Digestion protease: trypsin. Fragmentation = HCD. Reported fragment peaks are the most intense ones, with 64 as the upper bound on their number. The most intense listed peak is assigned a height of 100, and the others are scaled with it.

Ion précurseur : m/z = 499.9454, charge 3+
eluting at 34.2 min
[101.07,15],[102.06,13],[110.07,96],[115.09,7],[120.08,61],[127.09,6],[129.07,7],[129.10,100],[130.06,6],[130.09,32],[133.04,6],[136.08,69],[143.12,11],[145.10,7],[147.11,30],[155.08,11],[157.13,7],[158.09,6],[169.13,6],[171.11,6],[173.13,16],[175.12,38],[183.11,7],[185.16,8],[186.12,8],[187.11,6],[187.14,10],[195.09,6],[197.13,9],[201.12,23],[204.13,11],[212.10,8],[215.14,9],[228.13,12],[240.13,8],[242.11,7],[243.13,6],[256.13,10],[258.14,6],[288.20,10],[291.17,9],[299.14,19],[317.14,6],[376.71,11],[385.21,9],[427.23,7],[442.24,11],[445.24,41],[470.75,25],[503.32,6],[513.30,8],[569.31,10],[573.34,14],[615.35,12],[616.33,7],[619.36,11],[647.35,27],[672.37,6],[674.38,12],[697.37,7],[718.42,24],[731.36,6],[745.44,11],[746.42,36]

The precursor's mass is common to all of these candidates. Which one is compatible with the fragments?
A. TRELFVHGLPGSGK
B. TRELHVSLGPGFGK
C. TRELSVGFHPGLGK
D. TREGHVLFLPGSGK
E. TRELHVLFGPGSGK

Best fit: A

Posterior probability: 0.99
Fragment matches: y1-18 129.10, imm(H) 110.07, imm(F) 120.08, y5 445.24, b6 746.42, y1-17 130.09, y1 147.11, b5 647.35, b8^2 470.75, a6 718.42, internal PGSG 299.14, imm(E) 102.06, y7 615.35, y8^2 376.71, y2 204.13, b7^2 442.24, a5 619.36, y3 291.17, y2-18 186.12, y5-18 427.23, internal PGS 242.11, y2-17 187.11